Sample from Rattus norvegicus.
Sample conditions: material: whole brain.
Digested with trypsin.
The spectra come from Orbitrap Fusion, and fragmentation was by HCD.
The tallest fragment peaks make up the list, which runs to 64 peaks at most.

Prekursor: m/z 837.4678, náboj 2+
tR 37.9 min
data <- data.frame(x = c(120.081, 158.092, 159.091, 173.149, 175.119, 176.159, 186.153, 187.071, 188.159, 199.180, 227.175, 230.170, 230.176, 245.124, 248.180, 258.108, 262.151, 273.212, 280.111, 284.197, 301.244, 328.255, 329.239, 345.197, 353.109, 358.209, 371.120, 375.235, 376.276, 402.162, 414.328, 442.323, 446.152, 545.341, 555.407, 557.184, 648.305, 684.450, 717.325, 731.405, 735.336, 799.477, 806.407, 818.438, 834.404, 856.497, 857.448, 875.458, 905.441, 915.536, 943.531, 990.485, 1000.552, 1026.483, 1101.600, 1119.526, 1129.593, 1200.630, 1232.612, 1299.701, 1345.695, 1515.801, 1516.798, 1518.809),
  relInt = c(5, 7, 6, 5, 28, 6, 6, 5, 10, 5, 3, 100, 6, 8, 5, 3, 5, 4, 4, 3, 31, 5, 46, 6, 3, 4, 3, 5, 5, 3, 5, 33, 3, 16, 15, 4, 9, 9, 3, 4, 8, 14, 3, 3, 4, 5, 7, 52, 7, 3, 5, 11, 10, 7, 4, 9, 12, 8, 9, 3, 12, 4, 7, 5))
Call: [TMT6plex]-VLIEDGSGEAVLSR
Assignment confidence: 99%
PTMs: a TMT 6/10/11-plex tag on the N-terminus | Calculated mass: 1672.9199 Da | Mass error: +0.7 ppm | Share of listed intensity explained: 78% | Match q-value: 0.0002 | Neutral mass: 1672.921 Da | Order not fixed by the main ion series: none
Identified fragments: 158.092 [y1-NH3] | 175.119 [y1] | 187.071 [int. GE] | 199.180 [int. LI-CO] | 227.175 [int. LI] | 230.170 [whole tag] | 245.124 [y2-NH3] | 258.108 [int. GEA] | 262.151 [y2] | 284.197 [int. AVL] | 301.244 [a1] | 329.239 [b1] | 358.209 [y3-NH3] | 375.235 [y3] | 414.328 [a2] | 442.323 [b2] | 545.341 [y5] | 555.407 [b3] | 684.450 [b4] | 731.405 [y7] | 799.477 [b5] | 818.438 [y8] | 856.497 [b6] | 857.448 [y9-H2O] | 875.458 [y9] | 915.536 [a7] | 943.531 [b7] | 990.485 [y10] | 1000.552 [b8] | 1101.600 [a9] | 1119.526 [y11] | 1129.593 [b9] | 1200.630 [b10] | 1232.612 [y12] | 1299.701 [b11] | 1345.695 [y13]